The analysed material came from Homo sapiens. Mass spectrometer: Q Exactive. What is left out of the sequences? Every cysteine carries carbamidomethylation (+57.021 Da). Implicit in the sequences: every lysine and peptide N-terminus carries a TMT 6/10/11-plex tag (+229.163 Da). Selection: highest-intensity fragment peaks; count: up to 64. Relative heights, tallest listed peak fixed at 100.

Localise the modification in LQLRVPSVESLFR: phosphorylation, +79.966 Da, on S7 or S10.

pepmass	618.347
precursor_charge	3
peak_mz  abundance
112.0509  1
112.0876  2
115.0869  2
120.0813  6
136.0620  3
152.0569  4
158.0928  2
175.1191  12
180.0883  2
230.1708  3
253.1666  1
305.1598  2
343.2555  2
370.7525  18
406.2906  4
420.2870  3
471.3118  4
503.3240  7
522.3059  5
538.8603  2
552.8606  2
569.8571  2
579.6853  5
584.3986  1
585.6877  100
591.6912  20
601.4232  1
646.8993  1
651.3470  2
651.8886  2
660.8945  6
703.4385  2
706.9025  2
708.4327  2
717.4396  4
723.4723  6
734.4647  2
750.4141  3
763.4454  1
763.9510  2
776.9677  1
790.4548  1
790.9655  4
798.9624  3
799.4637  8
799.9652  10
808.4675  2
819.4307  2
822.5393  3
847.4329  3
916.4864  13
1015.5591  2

Judged by y4 at 522.3059, y5 at 651.3470 and y6 at 750.4141, the fit is to S7 and not to S10. The peptide is LQLRVPS[Phospho]VESLFR; the site is S7.

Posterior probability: 99%
Assignments:
  175.1191 y1 +R
  522.3059 y4 +SLF
  651.3470 y5 +E
  750.4141 y6 +V
  343.2555 b1 +L
  471.3118 b2 +Q
  584.3986 b3 +L
  370.7525 b4 2+ +R
  420.2870 b5 2+ +V
  158.0928 y1-NH3
  305.1598 y2-NH3
  819.4307 y7-H3PO4
  916.4864 y8-H3PO4
  1015.5591 y9-H3PO4
  706.9025 y12-H3PO4 2+
  723.4723 b4-NH3
  822.5393 b5-NH3
  503.3240 b7-H3PO4 2+
  552.8606 b8-H3PO4 2+
  660.8945 b10-H3PO4 2+
  717.4396 b11-H3PO4 2+
  790.9655 b12-H3PO4 2+
  585.6877 precursor-H3PO4 3+
  112.0876 immonium R-NH3
  120.0813 immonium F
  230.1708 tag ion